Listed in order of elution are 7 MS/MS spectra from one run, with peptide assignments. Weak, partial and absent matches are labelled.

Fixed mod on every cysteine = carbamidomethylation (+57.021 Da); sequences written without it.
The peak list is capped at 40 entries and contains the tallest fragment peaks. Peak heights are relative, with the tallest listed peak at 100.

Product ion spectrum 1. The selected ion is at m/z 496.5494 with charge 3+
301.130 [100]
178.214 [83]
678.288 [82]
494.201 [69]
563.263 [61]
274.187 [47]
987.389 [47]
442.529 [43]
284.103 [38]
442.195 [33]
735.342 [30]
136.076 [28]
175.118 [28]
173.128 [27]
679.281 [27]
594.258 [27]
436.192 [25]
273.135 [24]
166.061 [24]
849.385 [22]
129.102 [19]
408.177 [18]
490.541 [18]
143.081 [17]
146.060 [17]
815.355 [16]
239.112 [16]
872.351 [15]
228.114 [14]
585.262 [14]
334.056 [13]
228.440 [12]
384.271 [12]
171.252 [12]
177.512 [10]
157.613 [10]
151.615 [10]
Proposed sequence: unidentified

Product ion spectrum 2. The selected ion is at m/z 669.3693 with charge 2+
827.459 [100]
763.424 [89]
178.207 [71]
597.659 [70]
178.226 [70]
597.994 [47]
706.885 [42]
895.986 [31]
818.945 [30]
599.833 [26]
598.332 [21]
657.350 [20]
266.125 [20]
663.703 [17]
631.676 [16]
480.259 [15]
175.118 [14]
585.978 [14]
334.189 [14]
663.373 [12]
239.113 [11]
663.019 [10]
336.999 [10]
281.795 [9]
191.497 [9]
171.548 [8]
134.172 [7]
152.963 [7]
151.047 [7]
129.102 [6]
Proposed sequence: unknown

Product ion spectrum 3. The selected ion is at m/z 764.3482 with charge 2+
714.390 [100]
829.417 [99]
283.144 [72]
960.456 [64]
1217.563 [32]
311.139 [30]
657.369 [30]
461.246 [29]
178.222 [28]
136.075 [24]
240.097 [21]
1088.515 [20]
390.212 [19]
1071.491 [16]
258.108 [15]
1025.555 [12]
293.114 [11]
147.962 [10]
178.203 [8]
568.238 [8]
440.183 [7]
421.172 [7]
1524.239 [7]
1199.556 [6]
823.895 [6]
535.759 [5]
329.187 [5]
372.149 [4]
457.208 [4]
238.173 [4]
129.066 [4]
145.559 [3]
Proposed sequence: no confident match

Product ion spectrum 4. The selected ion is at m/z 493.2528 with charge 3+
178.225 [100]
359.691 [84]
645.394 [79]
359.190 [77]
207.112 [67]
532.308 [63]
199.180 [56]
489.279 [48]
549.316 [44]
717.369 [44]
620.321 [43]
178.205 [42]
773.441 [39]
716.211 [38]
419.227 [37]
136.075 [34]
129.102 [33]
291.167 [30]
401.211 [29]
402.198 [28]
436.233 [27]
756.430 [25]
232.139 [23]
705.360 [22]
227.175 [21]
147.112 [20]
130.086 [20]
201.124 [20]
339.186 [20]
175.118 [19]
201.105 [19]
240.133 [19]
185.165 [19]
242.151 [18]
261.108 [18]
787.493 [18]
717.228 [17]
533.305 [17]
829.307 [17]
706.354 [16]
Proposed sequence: not identified

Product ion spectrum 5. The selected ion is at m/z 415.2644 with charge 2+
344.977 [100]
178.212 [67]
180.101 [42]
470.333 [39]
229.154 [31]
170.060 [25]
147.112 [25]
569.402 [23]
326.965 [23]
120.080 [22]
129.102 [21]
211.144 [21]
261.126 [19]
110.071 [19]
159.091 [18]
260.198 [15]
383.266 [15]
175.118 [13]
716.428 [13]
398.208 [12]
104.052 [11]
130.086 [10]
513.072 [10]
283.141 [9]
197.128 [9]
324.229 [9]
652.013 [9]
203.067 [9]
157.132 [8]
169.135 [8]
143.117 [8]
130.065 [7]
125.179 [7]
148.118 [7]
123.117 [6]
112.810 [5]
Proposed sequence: LM(+15.99)VPLLK
Probability correct: 90%
Share of listed intensity explained: 29% | Backbone bonds with an ion: 4 of 6 | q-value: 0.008 | Stretches of unproven order: L1-M2, P4-L5
Explained peaks:
104.052: immonium M
129.102: y1-H2O
130.086: y1-NH3
147.112: y1
148.118: y1 iso1
197.128: b2-CH4SO
260.198: y2
261.126: b2
324.229: int. PLL
383.266: prec-CH4SO(2+)
470.333: y4
569.402: y5

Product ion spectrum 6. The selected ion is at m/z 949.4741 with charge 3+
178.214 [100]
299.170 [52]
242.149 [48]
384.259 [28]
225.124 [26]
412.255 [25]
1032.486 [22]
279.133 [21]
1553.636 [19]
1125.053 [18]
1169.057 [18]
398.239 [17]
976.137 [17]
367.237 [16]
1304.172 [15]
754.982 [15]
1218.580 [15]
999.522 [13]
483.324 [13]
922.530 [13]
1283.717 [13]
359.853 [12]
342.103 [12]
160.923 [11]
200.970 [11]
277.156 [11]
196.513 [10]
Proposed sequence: none found

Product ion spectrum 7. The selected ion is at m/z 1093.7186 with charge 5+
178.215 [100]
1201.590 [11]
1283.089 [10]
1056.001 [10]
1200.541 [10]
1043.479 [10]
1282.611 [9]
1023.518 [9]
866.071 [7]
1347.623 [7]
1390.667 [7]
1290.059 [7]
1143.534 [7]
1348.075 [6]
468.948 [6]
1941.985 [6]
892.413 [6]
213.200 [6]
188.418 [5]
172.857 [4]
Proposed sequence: no confident match

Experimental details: Species of origin: Homo sapiens. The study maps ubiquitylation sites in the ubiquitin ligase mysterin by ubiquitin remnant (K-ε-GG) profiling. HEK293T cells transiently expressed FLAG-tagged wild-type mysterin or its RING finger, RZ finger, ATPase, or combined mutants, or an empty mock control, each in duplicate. The sample: strain: HEK293T; material: cells; genotype: mysterin RING finger and ATPase mutant (H4014N/K2426A/K2775A) overexpression; extract: K-ε-GG ubiquitin remnant peptide enrichment. For digestion, trypsin was used. Acquisition details: instrument Orbitrap Fusion Lumos, fragmentation HCD.